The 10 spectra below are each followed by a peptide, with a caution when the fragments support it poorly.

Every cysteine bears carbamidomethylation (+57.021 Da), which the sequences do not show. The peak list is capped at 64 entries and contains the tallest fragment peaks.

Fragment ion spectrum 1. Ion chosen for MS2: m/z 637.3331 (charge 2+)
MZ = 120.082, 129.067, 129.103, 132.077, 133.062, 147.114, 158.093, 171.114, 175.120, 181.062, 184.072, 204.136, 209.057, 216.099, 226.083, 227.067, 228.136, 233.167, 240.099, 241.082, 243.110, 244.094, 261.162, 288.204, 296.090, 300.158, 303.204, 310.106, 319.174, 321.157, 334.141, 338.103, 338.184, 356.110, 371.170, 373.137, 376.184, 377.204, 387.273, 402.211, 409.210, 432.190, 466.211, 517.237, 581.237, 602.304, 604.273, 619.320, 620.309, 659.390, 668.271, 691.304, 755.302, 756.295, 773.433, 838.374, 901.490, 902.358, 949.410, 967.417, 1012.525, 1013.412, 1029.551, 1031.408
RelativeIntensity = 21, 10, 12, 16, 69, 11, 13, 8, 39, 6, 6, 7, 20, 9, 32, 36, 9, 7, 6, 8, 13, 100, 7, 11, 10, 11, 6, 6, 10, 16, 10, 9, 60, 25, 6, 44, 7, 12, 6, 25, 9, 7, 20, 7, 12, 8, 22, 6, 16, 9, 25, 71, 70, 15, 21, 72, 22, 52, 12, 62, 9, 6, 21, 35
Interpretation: not identified

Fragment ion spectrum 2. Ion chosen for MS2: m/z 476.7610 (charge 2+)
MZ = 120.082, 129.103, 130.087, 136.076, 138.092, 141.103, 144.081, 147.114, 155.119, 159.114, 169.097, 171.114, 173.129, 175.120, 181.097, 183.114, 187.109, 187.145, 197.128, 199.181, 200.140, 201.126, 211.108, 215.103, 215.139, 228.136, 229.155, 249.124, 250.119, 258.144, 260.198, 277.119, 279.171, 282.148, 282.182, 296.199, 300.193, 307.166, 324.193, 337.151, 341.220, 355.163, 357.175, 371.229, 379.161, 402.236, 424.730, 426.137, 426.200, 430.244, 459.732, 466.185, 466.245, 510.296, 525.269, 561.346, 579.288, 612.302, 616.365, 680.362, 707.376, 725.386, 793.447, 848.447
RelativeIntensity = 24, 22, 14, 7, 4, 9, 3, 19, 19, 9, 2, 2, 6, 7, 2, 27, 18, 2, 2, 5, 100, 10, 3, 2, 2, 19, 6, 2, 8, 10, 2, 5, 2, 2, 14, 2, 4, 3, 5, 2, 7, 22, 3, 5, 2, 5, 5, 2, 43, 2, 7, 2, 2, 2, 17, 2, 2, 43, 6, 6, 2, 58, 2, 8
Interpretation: no confident match

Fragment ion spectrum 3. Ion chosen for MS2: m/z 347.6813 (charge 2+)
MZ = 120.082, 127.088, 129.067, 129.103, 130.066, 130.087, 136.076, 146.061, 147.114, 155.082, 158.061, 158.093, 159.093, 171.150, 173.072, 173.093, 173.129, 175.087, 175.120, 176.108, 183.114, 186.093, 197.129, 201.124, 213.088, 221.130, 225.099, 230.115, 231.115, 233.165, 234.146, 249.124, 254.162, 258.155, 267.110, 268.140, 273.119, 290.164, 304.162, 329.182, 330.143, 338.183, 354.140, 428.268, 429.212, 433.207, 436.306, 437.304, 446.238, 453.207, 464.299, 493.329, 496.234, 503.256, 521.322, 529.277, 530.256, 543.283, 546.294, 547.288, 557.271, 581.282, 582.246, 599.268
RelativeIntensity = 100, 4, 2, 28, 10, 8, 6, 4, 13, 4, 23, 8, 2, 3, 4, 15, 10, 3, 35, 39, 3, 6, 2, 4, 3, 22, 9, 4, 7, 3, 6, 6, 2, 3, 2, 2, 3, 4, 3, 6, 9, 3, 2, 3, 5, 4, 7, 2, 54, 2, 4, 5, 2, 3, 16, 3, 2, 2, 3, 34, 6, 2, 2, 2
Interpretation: unidentified

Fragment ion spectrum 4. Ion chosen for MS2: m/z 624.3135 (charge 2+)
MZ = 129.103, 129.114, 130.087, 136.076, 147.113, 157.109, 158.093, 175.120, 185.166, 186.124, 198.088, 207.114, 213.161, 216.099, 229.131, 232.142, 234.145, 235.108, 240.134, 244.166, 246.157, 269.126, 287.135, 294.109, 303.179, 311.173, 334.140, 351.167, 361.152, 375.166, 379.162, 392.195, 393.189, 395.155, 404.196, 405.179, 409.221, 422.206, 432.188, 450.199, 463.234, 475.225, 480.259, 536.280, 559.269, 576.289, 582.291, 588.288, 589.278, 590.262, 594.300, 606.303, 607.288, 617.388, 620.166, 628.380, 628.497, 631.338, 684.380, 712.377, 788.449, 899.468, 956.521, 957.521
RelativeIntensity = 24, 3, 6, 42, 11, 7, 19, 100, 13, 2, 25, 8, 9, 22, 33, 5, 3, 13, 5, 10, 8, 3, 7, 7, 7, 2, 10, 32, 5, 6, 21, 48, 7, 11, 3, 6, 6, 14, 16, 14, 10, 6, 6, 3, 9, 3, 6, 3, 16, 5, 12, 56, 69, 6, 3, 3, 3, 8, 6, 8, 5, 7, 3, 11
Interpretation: no reliable match

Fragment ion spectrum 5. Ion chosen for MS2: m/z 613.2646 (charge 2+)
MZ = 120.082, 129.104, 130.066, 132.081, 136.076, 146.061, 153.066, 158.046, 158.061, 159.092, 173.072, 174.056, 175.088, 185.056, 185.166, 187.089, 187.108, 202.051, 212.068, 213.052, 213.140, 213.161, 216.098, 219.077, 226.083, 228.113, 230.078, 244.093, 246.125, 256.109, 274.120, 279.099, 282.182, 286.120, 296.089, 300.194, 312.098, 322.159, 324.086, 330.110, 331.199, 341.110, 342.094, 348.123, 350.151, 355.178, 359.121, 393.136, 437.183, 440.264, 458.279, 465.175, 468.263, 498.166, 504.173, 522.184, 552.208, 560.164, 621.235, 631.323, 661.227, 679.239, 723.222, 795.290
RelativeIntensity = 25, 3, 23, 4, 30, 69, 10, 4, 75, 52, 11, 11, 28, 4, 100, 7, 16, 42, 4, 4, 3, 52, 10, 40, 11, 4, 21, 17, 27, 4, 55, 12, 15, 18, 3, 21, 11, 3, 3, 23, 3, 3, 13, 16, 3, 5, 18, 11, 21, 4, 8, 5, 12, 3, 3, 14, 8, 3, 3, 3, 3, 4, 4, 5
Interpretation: not identified

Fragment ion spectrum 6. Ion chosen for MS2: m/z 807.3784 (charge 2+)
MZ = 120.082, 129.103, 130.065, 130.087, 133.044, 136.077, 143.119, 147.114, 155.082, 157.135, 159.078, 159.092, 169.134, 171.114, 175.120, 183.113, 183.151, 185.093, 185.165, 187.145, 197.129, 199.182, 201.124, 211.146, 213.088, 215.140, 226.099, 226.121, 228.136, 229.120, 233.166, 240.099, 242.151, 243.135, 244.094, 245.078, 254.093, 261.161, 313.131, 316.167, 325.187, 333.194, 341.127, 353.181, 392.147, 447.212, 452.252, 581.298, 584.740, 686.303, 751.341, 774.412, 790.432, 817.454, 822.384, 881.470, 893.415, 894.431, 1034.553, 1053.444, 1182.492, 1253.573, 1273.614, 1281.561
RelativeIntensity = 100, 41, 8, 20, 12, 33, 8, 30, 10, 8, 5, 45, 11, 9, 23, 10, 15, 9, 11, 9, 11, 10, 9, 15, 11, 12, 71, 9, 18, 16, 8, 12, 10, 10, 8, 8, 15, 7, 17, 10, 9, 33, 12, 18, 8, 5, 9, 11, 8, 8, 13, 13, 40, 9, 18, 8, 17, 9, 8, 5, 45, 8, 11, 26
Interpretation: unassigned

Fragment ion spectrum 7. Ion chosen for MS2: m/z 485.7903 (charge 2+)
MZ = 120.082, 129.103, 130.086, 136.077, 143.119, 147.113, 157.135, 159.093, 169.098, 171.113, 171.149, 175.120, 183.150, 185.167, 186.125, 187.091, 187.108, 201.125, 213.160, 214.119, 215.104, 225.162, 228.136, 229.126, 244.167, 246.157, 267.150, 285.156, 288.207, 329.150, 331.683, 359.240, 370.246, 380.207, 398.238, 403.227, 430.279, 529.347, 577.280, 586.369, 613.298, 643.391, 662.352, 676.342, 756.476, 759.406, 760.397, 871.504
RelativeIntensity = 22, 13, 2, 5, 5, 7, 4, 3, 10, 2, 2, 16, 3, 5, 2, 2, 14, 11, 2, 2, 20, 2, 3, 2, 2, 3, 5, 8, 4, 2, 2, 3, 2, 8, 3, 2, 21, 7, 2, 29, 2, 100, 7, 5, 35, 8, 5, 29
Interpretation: DVIIQNLR
Assignment confidence: toss-up, 40%
Competing matches: -
Interpreted peaks: 175.120 [y1], 288.207 [y2], 643.391 [y5], 756.476 [y6], 215.104 [b2], 187.108 [a2], 185.167 [VI-CO internal], 213.160 [VI internal], 228.136 [NL internal]

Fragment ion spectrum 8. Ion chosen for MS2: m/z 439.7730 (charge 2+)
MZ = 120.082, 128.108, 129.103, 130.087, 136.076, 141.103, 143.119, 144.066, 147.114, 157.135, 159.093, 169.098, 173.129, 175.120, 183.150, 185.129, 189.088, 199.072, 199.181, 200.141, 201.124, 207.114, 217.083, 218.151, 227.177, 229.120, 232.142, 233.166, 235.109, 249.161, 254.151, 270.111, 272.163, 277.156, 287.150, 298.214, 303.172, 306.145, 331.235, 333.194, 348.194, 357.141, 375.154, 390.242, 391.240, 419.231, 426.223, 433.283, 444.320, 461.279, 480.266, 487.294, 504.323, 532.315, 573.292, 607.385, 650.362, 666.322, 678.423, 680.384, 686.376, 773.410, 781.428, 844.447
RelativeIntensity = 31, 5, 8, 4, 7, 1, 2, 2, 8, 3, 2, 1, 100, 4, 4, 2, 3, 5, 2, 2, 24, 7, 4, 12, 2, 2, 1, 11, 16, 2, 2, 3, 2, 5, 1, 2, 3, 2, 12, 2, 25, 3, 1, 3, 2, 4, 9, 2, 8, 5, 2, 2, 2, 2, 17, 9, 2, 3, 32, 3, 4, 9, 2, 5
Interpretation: SLAYLLAK
Assignment confidence: very likely, 95%
Competing matches: -
Molecular formula: C42H71N9O11; Theoretical neutral mass: 877.5273 Da; Order taken from the database: S1-L2
Interpreted peaks: 147.114 [y1], 218.151 [y2], 331.235 [y3], 444.320 [y4], 607.385 [y5], 678.423 [y6], 201.124 [b2], 272.163 [b3], 129.103 [y1-H2O], 130.087 [y1-NH3], 200.141 [y2-H2O], 254.151 [b3-H2O], 173.129 [a2], 157.135 [LA-CO internal], 185.129 [LA internal], 199.181 [LL-CO internal], 207.114 [AY-CO internal], 227.177 [LL internal], 235.109 [AY internal], 249.161 [YL-CO internal], 277.156 [YL internal], 298.214 [LLA internal], 348.194 [LAY internal], 390.242 [YLL internal], 461.279 [LAYL internal], 136.076 [immonium Y]

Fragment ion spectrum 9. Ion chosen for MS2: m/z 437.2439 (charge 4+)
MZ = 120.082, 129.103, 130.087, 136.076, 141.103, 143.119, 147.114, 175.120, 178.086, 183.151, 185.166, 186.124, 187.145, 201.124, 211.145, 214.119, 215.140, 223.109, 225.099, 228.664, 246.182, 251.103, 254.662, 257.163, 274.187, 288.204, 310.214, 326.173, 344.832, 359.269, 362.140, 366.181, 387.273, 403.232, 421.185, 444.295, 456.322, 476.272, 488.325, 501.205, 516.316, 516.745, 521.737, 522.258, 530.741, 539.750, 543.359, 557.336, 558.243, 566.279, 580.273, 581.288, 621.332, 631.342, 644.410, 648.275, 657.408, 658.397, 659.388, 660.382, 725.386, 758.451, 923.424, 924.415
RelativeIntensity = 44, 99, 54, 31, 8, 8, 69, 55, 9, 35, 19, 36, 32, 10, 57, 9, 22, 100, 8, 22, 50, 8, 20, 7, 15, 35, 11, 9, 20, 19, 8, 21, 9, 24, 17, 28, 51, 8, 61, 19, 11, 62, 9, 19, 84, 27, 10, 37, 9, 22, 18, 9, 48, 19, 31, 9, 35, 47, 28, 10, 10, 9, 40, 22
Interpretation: ETAHHHLDHVLPLVK
Assignment confidence: very likely, 90%
Competing matches: -
Molecular formula: C79H124N24O21; Theoretical neutral mass: 1744.9373 Da; From protein: Glycoprotease 2 (GCP2, A0A7G2F056); Order taken from the database: E1-H9, V10-L11
Interpreted peaks: 147.114 [y1], 246.182 [y2], 359.269 [y3], 456.322 [y4], 228.664 [y4²⁺], 539.750 [b9²⁺], 129.103 [y1-H2O], 130.087 [y1-NH3], 421.185 [b4-H2O], 558.243 [b5-H2O], 923.424 [b8-H2O], 530.741 [b9-H2O²⁺], 580.273 [b10-H2O²⁺], 310.214 [VLP internal], 366.181 [HLD internal]

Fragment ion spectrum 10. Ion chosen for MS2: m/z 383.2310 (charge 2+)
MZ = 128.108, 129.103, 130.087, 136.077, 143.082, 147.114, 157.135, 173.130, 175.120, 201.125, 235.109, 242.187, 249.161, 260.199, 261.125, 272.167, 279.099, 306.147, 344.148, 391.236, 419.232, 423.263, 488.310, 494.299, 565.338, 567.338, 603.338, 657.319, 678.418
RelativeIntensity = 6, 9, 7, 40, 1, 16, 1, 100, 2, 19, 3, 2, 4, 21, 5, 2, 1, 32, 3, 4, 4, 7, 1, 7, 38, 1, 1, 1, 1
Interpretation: SLAAYIK
Assignment confidence: likely, 70%
Competing matches: SLAAYLK - long shot, 25%
Interpreted peaks, assuming the first: 147.114 [y1], 260.199 [y2], 423.263 [y3], 494.299 [y4], 565.338 [y5], 678.418 [y6], 201.125 [b2], 129.103 [y1-H2O], 130.087 [y1-NH3], 242.187 [y2-H2O], 173.130 [a2], 143.082 [AA internal], 235.109 [AY internal], 306.147 [AAY internal], 419.232 [LAAY internal], 136.077 [immonium Y]

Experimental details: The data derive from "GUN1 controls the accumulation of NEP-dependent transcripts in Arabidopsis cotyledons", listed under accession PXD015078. organism=Arabidopsis thaliana. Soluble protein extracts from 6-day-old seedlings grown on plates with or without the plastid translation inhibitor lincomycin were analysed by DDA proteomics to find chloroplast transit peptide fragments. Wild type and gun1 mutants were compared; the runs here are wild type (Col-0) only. Proteolysis was carried out with trypsin. Instrument | Q Exactive.